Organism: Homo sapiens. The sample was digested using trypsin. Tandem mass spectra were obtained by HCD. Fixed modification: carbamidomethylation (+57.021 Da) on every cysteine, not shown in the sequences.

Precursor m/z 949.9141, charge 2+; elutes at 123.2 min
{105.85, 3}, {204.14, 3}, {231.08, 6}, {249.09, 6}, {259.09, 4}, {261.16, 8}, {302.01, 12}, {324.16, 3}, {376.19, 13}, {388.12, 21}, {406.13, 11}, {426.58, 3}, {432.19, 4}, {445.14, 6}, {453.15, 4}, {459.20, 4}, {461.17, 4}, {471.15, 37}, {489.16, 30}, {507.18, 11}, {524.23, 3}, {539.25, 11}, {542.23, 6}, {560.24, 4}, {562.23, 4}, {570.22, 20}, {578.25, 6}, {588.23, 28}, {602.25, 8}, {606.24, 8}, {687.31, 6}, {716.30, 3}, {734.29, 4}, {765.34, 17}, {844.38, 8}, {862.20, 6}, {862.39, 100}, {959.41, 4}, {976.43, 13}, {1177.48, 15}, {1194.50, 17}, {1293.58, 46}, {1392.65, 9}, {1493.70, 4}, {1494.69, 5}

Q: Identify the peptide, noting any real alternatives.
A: EEM[+15.9949]TVVW[+31.9898]NPPEYDGGK (prob. 90%)

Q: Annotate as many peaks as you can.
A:
* 204.14 = y2
* 261.16 = y3
* 376.19 = y4
* 539.25 = y5
* 765.34 = y7
* 862.39 = y8
* 976.43 = y9
* 1194.50 = y10
* 1293.58 = y11
* 1392.65 = y12
* 1493.70 = y13
* 259.09 = b2
* 406.13 = b3
* 507.18 = b4
* 606.24 = b5
* 844.38 = y8-H2O
* 959.41 = y9-NH3
* 1177.48 = y10-NH3
* 388.12 = b3-H2O
* 489.16 = b4-H2O
* 588.23 = b5-H2O
* 687.31 = b6-H2O
* 578.25 = a5
* 231.08 = M[+15.9949]T-H2O internal
* 249.09 = M[+15.9949]T internal
* 324.16 = PPE internal
* 602.25 = PPEYD internal
* 1494.69 = y13 M+1

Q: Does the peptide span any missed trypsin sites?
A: Missed sites: 0.

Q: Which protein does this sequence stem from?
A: Titin (TTN, Q8WZ42), residues 19337 to 19352.

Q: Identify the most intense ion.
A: Ion: y8. m/z: 862.39. Corresponds to the last 8 residues (PPEYDGGK), charge 1+.